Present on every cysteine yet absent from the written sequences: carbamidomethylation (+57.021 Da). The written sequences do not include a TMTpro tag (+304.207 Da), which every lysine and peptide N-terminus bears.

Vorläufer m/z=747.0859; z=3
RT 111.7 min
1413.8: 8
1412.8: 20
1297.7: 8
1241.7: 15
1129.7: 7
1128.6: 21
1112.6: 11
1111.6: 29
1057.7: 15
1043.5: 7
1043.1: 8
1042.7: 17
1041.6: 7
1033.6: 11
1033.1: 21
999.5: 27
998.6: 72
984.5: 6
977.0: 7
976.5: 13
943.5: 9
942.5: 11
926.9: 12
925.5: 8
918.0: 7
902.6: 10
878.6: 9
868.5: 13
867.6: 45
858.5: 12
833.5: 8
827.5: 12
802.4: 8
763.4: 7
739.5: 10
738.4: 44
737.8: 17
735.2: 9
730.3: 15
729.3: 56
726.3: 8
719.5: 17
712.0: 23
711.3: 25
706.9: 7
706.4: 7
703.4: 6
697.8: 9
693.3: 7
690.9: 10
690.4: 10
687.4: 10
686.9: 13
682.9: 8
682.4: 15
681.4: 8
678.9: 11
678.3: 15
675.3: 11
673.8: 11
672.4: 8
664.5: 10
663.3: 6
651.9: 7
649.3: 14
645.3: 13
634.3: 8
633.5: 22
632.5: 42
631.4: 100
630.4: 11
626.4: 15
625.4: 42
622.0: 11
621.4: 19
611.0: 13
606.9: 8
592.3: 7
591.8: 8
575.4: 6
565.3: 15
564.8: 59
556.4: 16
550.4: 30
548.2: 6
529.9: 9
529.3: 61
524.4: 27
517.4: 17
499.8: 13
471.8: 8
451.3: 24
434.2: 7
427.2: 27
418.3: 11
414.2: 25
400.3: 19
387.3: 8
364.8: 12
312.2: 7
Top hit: LVNPVDDALMEITHVLR (confident)
Mods: only the fixed ones
Precursor mass error: -0.4 ppm
Share of listed intensity explained: 56%
Cleavages seen: 15 of 16
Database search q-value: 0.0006
Order not shown by the fragments: P4-V5
Peak annotations:
mz,ion
387.3,y3
418.3,b1
434.2,y7++
471.8,y12+++ or b6++
499.8,y8++
517.4,b2
524.4,y4
529.3,b7++
556.4,y9++
564.8,b8++
591.8,y10++
621.4,b9++
625.4,y5
626.4,y5 iso1
631.4,b3
632.5,b3 iso1
649.3,y11++
686.9,b10++
706.9,y12++
738.4,y6
739.5,y6 iso1
827.5,b5
858.5,b13++
867.6,y7
868.5,y7 iso1
918.0,b14-H2O++
925.5,b6-NH3
926.9,b14++
942.5,b6
976.5,b15++
998.6,y8
999.5,y8 iso1
1033.1,b16++
1057.7,b7
1111.6,y9
1112.6,y9 iso1
1128.6,b8
1129.7,b8 iso1
1241.7,b9
1297.7,y11
1412.8,y12
1413.8,y12 iso1

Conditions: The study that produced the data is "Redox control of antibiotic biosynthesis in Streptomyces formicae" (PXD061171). The sample is from Streptomyces formicae. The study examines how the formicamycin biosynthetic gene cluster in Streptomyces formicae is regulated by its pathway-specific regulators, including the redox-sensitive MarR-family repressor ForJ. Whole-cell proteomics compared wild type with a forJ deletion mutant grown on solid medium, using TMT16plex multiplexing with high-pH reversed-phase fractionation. Sample details: material: whole-cell biomass; medium: SFM agar; time: 5 days growth. The protease used was trypsin. Recorded with CID fragmentation (instrument: Orbitrap Eclipse). Fragment tolerance: 0.5 m/z.